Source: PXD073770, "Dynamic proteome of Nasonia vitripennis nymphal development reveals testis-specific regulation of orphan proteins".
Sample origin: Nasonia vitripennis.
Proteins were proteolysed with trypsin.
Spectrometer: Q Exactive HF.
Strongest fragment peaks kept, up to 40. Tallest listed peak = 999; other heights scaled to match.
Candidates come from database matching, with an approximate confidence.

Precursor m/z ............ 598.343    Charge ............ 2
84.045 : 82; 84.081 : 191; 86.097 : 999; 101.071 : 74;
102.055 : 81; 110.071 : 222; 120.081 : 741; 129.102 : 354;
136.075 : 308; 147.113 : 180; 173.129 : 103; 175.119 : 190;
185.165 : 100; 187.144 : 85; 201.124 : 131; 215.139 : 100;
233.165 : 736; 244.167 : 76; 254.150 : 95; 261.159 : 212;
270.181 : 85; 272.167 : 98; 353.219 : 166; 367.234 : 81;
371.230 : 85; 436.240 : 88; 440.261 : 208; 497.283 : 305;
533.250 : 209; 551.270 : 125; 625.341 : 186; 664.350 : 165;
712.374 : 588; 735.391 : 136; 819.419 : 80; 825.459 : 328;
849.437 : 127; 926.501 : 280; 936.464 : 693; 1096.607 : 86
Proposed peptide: VGLTLSQGPPAR (prob. 0.99)
Modified residues: none | Matched intensity: 48% | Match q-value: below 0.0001 | Protein: Aminomethyltransferase (A0A7M7G630) | Residues: 416-427 | Taxon: Nasonia vitripennis | Precursor neutral mass: 1194.671 Da | Order not fixed by the main ion series: G2-L3, P9-A11
Identified fragments: imm. Q-NH3 (84.045); imm. L/I (86.097); imm. Q (101.071); a(2) (129.102); LS-CO internal (173.129); y(1) (175.119); LT-CO internal (187.144); LS internal (201.124); LT internal (215.139); b(3) (270.181); b(4)-H2O (353.219); b(4) (371.230); y(4) (440.261); y(5) (497.283); y(6) (625.341); y(7) (712.374); y(8) (825.459); y(9) (926.501); y(11) (1096.607)
Probably mixed in: FLSNALDSTTK (2+), giving y(1) (147.113); b(2) (261.159); y(4) (436.240); y(5) (551.270); y(6) (664.350); y(7) (735.391); y(9) (936.464)